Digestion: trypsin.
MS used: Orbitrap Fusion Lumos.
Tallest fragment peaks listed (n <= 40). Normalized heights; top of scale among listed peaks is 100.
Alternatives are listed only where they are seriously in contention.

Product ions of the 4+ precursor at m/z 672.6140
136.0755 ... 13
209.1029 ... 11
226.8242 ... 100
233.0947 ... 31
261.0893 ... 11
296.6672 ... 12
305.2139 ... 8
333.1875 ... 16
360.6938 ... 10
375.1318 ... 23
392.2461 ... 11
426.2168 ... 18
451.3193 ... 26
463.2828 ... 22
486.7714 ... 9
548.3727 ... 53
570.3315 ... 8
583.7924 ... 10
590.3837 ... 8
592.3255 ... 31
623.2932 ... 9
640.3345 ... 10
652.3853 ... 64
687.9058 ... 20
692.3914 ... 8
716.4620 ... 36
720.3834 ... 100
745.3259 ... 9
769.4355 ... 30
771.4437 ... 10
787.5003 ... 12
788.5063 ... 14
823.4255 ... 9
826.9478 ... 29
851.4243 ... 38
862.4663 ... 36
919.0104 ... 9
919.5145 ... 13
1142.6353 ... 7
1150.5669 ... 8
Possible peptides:
#1 [TMTpro]-SAEQMLADYAPLNK[TMTpro]VDSAR	99%
Modified residues: a TMTpro tag on the N-terminus and a TMTpro tag on K14
Elemental formula: C104[13C]14H193N27[15N]4O37S
Calculated mass: 2686.4245 Da
Precursor mass error: +0.9 ppm
Share of listed intensity explained: 52%
Backbone bonds with an ion: 11 of 18
Measured neutral mass: 2686.427 Da
Residues whose order the peaks leave open: P11-D16, S17-R19
Marked peaks: 136.08: imm(Y), 305.21: whole tag, 333.19: y(3), 392.25: b(1), 463.28: b(2), 592.33: b(3), 652.39: y(9)++, 687.91: y(10)++, 692.39: a(4), 720.38: b(4), 769.44: y(11)++, 823.43: a(5), 826.95: y(12)++, 851.42: b(5), 862.47: y(13)++, 919.01: y(14)++, 919.51: y(14)++ iso1, 1150.57: b(8)